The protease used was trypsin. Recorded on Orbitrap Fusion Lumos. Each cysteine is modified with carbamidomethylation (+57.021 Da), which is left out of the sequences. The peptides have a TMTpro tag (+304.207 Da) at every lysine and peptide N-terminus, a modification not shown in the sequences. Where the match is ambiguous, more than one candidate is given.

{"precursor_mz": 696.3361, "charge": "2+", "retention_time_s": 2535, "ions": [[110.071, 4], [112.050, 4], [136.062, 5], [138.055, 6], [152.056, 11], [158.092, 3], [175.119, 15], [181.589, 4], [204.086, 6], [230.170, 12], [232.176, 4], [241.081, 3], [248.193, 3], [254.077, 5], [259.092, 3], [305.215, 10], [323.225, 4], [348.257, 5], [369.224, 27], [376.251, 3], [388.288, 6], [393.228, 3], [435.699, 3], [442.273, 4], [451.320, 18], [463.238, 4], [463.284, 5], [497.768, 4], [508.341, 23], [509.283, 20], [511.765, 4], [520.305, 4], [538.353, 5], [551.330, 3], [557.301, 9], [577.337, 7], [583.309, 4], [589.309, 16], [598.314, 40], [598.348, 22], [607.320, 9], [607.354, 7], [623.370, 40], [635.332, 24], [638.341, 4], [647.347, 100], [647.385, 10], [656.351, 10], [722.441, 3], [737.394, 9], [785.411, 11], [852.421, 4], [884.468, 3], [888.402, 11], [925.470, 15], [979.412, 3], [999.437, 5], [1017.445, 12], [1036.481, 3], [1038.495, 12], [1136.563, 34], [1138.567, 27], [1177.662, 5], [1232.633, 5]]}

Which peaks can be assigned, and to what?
{"y(1)": 175.119, "y(3)": 369.224, "b(1)": 442.273, "b(2)": 557.301, "b(4)": 785.411, "y(1)-NH3": 158.092, "y(5)-H3PO4": 509.283, "y(7)-H3PO4": 737.394, "y(8)-H3PO4": 852.421, "b(6)-H3PO4": 925.470, "b(6)-H3PO4++": 463.238, "b(7)-H3PO4++": 511.765, "precursor-H3PO4++": 647.347, "H immonium": 110.071, "whole tag": 305.215}

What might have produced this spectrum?
HDLDAS[Phospho]PPR [0.99]

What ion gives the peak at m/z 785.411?
The ion at m/z 785.411 is b(4), corresponding to the first 4 residues (HDLD), charge 1+.

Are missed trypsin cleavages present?
There are none.

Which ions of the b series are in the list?
b1, b2 and b4.